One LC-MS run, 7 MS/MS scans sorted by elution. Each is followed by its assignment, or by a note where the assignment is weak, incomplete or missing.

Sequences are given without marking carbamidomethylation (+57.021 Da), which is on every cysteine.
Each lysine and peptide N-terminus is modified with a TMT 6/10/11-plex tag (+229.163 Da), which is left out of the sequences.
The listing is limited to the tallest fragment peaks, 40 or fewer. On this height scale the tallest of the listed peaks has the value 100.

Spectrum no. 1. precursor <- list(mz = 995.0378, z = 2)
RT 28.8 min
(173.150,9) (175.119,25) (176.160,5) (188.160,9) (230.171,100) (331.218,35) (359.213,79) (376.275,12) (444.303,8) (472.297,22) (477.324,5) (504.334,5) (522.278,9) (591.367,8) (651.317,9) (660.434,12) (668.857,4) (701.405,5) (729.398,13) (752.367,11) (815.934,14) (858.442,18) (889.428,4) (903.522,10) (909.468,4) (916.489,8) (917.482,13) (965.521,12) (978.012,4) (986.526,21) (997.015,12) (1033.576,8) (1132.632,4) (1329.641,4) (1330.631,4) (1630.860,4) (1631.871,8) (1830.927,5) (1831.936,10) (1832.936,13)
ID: ELE(me)NEVENEQKR [85%]; or anything else [15%]
Molecular formula: C78[13C]8H143N21[15N]2O30 | Calculated monoisotopic mass: 1988.0580 Da | Explained intensity: 65% | Bonds covered: 7 of 11
Peak assignments:
175.12: y1
660.43: y3
903.52: y5
1630.86: y11
815.93: y11^2
359.21: b1
472.30: b2
729.40: b4
858.44: b5
1329.64: b9
331.22: a1
444.30: a2
701.41: a4
986.53: precursor-NH3^2
230.17: cleaved tag

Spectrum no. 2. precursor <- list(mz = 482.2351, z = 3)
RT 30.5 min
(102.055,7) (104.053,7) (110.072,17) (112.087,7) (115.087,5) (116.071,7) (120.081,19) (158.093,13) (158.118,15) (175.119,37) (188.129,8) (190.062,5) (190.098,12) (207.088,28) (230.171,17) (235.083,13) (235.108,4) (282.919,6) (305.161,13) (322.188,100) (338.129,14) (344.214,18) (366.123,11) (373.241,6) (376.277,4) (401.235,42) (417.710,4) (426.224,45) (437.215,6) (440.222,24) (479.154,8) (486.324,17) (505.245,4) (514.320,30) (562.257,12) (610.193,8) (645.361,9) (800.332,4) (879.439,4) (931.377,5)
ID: NGLMD(-h2o)HEDFR [85%]; or anything else [15%]
Molecular formula: C59[13C]4H94N17[15N]O19S | Calculated monoisotopic mass: 1443.6768 Da | Explained intensity: 77% | Bonds covered: 8 of 9 | Source protein: Alpha-actinin-2 (Actn2, Q9JI91)
Peak assignments:
175.12: y1
322.19: y2
437.22: y3
800.33: y6
931.38: y7
344.21: b1
401.24: b2
514.32: b3
645.36: b4
879.44: b6
440.22: b6^2
562.26: b8^2
158.09: y1-NH3
305.16: y2-NH3
373.24: a2
486.32: a3
207.09: D(-h2o)H-CO internal
235.08: D(-h2o)H internal
366.12: MD(-h2o)H internal
479.15: D(-h2o)HED internal
102.06: immonium E
104.05: immonium M
110.07: immonium H
112.09: immonium R-NH3
120.08: immonium F
230.17: cleaved tag

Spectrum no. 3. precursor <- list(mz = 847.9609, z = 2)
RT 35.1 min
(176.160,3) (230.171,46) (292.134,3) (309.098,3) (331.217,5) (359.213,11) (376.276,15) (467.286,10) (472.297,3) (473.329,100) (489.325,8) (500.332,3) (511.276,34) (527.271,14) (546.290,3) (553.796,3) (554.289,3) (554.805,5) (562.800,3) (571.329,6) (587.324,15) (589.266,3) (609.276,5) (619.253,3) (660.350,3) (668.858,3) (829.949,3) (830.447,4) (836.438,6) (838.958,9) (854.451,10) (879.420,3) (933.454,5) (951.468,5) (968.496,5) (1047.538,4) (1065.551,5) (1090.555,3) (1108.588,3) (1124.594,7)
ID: not identified

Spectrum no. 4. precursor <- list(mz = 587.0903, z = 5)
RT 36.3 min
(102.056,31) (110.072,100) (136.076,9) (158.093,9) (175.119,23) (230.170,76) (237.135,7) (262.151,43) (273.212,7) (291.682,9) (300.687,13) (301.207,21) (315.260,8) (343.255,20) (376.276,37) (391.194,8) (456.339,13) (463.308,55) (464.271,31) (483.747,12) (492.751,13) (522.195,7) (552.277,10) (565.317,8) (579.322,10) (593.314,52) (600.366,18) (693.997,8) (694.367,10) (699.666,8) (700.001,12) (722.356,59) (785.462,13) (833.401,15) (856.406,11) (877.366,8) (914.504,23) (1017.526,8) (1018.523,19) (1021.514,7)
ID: AYEEIADEERFEVHTEGD(-h2o)HSK [65%]; or AYEEIADEERFEVHT(-h2o)EGDHSK [10%]; or AYEEIADEERFEVHTE(-h2o)GDHSK [10%]
Source protein: Myomesin 2 (Myom2, Q14BI5)
Peak assignments for the leading candidate:
376.28: y1
463.31: y2
600.37: y3
300.69: y3^2
492.75: y7^2
699.67: y16^3
301.21: b1
464.27: b2
593.31: b3
722.36: b4
1021.51: b7
856.41: b12^2
291.68: y3-H2O^2
483.75: y7-H2O^2
552.28: y8-H2O^2
273.21: a1
565.32: a3
237.14: VH internal
102.06: immonium E
110.07: immonium H
136.08: immonium Y
230.17: cleaved tag
700.00: y16^3+i

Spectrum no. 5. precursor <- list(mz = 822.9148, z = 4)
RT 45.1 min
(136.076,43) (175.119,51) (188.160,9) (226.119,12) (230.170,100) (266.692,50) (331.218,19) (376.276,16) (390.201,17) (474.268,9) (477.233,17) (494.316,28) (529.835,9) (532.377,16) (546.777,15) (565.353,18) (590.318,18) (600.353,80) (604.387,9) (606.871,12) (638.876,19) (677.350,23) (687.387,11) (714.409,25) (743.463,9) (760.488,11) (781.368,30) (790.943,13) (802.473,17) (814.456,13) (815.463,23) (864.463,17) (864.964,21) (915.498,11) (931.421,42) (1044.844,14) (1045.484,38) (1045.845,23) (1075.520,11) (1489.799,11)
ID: CSLSW(ox)GRPQEDGGADIDYYIVEKR [70%]; or anything else [30%]
Peak assignments:
175.12: y1
532.38: y2
266.69: y2^2
760.49: y4
600.35: y7^2
714.41: y9^2
864.46: y13^2
390.20: b1
477.23: b2
590.32: b3
677.35: b4
546.78: b7^2
781.37: b11^2
931.42: b15^2
1045.48: b17^2
743.46: y4-NH3
1075.52: b7-NH3
226.12: PQ internal
136.08: immonium Y
230.17: cleaved tag
864.96: y13^2+i

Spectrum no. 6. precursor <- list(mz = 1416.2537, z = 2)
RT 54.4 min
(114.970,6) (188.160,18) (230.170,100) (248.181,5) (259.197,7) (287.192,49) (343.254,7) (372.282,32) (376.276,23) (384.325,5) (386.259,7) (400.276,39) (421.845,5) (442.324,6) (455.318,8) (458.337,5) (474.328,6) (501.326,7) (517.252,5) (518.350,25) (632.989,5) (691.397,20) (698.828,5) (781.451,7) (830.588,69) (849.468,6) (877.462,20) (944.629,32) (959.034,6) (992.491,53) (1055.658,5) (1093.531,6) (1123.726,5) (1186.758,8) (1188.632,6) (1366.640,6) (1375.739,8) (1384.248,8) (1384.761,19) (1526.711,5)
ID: GITW(kyn)GEDTLM(ox)EYLENPKK [90%]
Molecular formula: C118[13C]12H206N25[15N]3O39S | Calculated monoisotopic mass: 2830.5031 Da | Explained intensity: 73% | Bonds covered: 11 of 17 | Source protein: Cytochrome c, somatic (Cycs, P62897)
Peak assignments:
376.28: y1
830.59: y3
944.63: y4
1186.76: y6
287.19: b1
400.28: b2
501.33: b3
691.40: b4
877.46: b6
992.49: b7
1093.53: b8
1055.66: y5-H2O
259.20: a1
372.28: a2
849.47: a6
455.32: PK internal
230.17: cleaved tag

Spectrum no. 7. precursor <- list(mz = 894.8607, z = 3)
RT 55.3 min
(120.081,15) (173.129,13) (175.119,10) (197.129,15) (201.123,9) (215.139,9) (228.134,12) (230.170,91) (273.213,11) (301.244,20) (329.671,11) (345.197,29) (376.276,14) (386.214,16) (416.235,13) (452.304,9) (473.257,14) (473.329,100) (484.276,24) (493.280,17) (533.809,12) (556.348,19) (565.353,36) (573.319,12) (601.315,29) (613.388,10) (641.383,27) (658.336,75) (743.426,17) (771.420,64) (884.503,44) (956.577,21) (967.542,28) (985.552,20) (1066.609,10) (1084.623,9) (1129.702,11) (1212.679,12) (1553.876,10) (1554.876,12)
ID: DAGQGLLTVQILDP(ox)EGKPK [65%]; or anything else [35%]
Peak assignments:
376.28: y1
473.33: y2
1129.70: y6
565.35: y6^2
956.58: y13^2
345.20: b1
416.24: b2
473.26: b3
601.32: b4
658.34: b5
771.42: b6
884.50: b7
985.55: b8
1084.62: b9
1212.68: b10
1553.88: b13
556.35: y6-H2O^2
967.54: b8-H2O
1066.61: b9-H2O
573.32: a4
743.43: a6
173.13: TV-CO internal
197.13: LT-H2O internal
201.12: TV internal
215.14: LT internal
228.13: VQ internal
641.38: EGKP internal
230.17: cleaved tag
1554.88: b13+i

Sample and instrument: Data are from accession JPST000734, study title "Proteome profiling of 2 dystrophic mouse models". Species of origin: Mus musculus. Sample conditions: strain: C57BL/6 background; material: tibialis anterior muscle; health: mixed: healthy and Duchenne muscular dystrophy models; time: 16 weeks of age; multiplexed genotypes: wild type, mdx, mdx52 (3 mice each); fraction: IEF fraction 48. Digestion was done with trypsin. For these measurements the instrument was Q Exactive and fragmentation was done by HCD.